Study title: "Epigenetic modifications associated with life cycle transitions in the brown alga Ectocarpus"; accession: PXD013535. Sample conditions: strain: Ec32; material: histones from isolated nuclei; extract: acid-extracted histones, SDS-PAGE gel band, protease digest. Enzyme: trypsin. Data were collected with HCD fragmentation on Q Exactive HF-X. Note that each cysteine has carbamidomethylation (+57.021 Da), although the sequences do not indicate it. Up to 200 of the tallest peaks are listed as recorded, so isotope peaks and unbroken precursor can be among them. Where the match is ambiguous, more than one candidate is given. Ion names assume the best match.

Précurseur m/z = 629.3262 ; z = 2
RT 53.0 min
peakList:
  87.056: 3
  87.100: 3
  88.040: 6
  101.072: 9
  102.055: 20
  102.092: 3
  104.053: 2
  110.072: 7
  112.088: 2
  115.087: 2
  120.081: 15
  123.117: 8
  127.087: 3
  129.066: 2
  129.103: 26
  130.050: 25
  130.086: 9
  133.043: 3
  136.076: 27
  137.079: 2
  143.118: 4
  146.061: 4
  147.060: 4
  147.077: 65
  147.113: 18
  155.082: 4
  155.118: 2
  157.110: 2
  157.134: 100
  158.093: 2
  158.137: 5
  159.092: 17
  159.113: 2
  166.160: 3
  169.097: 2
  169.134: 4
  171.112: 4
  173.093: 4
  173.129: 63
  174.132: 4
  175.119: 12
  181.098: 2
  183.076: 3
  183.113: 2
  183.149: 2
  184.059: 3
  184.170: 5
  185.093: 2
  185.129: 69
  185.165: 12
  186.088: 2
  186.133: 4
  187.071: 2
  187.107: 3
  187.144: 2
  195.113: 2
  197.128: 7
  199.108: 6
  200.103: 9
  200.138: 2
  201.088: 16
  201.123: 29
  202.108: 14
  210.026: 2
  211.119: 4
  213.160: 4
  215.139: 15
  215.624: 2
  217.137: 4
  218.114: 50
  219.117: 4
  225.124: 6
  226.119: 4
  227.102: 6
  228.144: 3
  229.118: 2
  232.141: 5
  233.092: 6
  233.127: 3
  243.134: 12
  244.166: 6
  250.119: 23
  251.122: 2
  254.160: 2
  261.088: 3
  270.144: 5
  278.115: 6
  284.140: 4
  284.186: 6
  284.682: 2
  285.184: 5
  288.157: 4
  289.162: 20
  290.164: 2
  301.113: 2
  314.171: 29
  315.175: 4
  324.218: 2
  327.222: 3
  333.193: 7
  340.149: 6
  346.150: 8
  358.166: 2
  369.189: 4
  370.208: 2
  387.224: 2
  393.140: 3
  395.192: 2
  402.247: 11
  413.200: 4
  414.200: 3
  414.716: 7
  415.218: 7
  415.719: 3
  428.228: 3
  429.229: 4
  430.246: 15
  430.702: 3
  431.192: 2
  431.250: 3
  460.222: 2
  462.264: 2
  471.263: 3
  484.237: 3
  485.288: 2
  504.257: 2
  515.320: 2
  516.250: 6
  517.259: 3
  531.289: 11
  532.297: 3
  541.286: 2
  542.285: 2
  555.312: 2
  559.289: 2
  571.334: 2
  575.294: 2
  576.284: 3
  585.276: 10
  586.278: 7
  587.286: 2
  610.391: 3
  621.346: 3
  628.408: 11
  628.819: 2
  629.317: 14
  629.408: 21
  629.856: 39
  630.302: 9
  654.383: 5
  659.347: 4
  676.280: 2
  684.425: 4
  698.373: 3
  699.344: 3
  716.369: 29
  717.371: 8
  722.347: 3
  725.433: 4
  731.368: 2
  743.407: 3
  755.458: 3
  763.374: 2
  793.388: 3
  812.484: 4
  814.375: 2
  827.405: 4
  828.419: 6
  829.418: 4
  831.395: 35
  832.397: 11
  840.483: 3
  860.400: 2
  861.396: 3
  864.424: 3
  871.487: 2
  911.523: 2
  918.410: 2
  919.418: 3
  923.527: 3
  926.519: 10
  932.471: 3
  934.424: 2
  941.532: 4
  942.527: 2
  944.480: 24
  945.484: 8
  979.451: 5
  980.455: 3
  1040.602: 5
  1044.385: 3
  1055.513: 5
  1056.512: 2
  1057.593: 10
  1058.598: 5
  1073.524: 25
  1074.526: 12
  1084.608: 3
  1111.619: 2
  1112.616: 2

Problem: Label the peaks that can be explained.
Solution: 88.040 immonium D; 101.072 immonium Q; 102.055 immonium E; 112.088 immonium R-NH3; 157.110 y1-H2O; 157.134 a2; 158.093 y1-NH3; 158.137 a2 13C; 175.119 y1; 185.129 b2; 186.133 b2 13C; 232.141 y2; 289.162 y3; 290.164 y3 13C; 301.113 internal DGQ; 314.171 b3; 315.175 b3 13C; 402.247 y4; 414.200 internal LDGQ; 531.289 y5; 532.297 y5 13C; 659.347 y6; 699.344 y7-NH3; 716.369 y7; 717.371 y7 13C; 814.375 y8-NH3; 831.395 y8; 832.397 y8 13C; 944.480 y9; 945.484 y9 13C; 1055.513 y10-H2O; 1056.512 y10-H2O 13C; 1073.524 y10; 1074.526 y10 13C

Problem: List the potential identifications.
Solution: {"AIELDGQELGGR": "almost certain"}
Probably mixed in: TVSVKLPESVAQ, 2+, precursor 629.36. Ions: 147.077 y1; 201.123 b2; 218.114 y2; 288.157 b3; 387.224 b4; 515.320 b5; 871.487 y8; 941.532 b9; 1040.602 b10; 1057.593 y10